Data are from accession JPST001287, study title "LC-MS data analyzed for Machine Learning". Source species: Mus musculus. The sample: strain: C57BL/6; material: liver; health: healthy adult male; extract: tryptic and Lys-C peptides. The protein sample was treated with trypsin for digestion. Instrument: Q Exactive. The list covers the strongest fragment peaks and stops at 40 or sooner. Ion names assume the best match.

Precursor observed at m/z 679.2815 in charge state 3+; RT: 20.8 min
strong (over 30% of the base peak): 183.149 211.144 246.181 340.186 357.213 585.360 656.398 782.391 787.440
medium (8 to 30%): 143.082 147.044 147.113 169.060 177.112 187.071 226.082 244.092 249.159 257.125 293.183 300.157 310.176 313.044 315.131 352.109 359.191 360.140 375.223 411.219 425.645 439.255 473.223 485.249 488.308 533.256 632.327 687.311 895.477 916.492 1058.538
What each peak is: {"147.113": "y_1", "246.181": "y_2", "375.223": "y_3", "488.308": "y_4", "585.360": "y_5", "293.183": "y_5 2+", "656.398": "y_6", "787.440": "y_7", "143.082": "b_2", "257.125": "b_3", "357.213": "y_3-H2O", "340.186": "internal PIE", "439.255": "internal PIEV"}
Likeliest peptide: AANEAGYFNEEMAPIEVK, carrying an iron(III) ion in place of three protons (+52.911 Da) at an undetermined site
Match confidence: 0.90
Protein match: 3-ketoacyl-CoA thiolase, mitochondrial (Acaa2, Q8BWT1) | Residues: 192-209 | Taxon: Mus musculus